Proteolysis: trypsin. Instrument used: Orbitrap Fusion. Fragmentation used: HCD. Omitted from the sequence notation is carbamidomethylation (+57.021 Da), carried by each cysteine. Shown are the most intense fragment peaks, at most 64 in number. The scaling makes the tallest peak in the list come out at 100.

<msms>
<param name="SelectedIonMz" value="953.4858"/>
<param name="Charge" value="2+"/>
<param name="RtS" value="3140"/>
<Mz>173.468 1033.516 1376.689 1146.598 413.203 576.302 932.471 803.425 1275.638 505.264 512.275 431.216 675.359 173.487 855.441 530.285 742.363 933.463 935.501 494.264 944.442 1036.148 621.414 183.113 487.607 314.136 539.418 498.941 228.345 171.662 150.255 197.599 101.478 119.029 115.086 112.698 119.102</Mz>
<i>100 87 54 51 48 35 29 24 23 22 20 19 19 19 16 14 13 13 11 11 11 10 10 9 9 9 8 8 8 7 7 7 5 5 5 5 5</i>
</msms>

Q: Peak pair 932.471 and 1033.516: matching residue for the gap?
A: Gap of 101.045 observed, consistent with residue mass 101.048 for threonine (T).

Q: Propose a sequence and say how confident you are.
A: VTETVTEITEQVAGDVSK
Confidence: 99%

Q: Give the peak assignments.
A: 505.264 -> y5; 576.302 -> y6; 675.359 -> y7; 803.425 -> y8; 932.471 -> y9; 1033.516 -> y10; 1146.598 -> y11; 1275.638 -> y12; 1376.689 -> y13; 431.216 -> b4; 530.285 -> b5; 183.113 -> b2-H2O; 413.203 -> b4-H2O; 512.275 -> b5-H2O; 742.363 -> b7-H2O; 855.441 -> b8-H2O

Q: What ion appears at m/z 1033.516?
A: The signal at m/z 1033.516 corresponds to y10, namely the last 10 residues (TEQVAGDVSK), charge 1+.

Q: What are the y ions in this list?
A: y5, y6, y7, y8, y9, y10, y11, y12 and y13.